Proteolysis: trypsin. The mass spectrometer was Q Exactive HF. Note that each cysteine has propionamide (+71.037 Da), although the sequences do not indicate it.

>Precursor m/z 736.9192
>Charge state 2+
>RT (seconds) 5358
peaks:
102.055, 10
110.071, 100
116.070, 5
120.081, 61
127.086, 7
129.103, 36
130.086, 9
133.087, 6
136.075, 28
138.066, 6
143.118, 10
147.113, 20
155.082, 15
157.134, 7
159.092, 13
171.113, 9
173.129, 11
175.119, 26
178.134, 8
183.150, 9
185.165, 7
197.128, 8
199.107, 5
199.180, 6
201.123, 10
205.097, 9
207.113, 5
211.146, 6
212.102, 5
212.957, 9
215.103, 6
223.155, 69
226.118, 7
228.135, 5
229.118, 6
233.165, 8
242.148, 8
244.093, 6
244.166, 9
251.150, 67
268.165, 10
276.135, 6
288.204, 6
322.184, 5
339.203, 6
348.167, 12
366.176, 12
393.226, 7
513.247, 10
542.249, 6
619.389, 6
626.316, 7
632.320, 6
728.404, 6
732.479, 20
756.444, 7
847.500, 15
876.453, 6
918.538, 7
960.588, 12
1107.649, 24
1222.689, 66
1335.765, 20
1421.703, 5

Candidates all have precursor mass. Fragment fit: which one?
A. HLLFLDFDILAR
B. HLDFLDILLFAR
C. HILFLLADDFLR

B

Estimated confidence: very high
Explained peaks:
imm. H 110.071
imm. F 120.081
y_1 175.119
int LD-CO 201.123
a_2 223.155
int LD 229.118
b_2 251.150
b_3-H2O 348.167
b_3 366.176
y_3 393.226
b_4 513.247
y_5 619.389
precursor-NH3++ 728.404
y_6 732.479
y_7 847.500
y_8 960.588
y_9 1107.649
y_10 1222.689
y_11 1335.765